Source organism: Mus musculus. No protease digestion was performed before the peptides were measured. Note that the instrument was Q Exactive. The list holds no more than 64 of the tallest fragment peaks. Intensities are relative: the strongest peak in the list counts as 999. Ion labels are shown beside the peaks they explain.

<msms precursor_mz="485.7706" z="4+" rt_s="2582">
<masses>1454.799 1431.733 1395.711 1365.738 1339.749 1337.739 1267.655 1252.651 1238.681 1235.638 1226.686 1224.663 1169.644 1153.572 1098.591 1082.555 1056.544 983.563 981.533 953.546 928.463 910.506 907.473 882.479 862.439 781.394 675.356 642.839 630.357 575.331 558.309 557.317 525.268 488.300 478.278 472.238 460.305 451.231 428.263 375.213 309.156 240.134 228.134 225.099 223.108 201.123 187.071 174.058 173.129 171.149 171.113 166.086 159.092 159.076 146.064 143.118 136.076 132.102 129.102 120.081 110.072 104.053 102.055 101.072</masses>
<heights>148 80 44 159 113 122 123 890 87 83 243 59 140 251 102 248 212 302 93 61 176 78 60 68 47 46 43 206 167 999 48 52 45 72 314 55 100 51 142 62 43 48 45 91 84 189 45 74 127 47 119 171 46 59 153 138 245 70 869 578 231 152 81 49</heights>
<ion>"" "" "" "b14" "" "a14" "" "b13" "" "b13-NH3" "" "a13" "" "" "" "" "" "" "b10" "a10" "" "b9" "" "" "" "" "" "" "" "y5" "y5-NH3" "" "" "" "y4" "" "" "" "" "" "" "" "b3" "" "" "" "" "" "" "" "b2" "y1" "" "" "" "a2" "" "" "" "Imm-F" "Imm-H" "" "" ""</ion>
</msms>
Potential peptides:
1. VAGFGRKGHAVGDIPGVRF, 0.99
Mods: none
Chemical formula: C88H138N28O22
Precursor mass error: -0.4 ppm
Bonds covered: 8 of 18
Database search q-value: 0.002
Protein match: Small ribosomal subunit protein uS12 (Rps23, P62267)
Observed mass: 1939.053 Da